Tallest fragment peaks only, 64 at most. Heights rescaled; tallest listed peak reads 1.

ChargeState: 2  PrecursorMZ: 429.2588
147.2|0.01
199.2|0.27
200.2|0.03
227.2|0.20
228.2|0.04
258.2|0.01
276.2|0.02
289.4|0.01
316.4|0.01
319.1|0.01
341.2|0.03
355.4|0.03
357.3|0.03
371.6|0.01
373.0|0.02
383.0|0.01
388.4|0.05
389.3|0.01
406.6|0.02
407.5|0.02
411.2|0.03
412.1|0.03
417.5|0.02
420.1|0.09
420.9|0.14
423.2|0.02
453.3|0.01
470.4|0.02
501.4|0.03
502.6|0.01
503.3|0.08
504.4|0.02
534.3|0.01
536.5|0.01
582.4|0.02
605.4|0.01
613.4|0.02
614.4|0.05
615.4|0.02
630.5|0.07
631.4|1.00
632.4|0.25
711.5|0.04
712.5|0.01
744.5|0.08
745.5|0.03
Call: IIQNLEK (confidence 0.99)
Formula: C38H68N10O12
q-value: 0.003
Protein match: Small ribosomal subunit protein mS31 (A0A8W8JDX6)
Position in protein: 588-594
Measured neutral mass: 856.503 Da
Ions assigned:
199.2,a2
227.2,b2
355.4,b3
420.1,p-18^2+
503.3,y4
504.4,y4 isotope
613.4,y5-18
614.4,y5-17
615.4,y5-17 isotope
631.4,y5
632.4,y5 isotope
711.5,b6
712.5,b6 isotope
744.5,y6
745.5,y6 isotope

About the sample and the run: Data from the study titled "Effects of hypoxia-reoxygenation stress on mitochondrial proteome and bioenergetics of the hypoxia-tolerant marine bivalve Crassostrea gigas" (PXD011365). The sample is from Magallana gigas. Conditions of this sample: material: gill mitochondria; extract: phosphoprotein-enriched mitochondrial proteins. The sample was digested using trypsin. Fragment masses are of low resolution, good to about 0.5 m/z.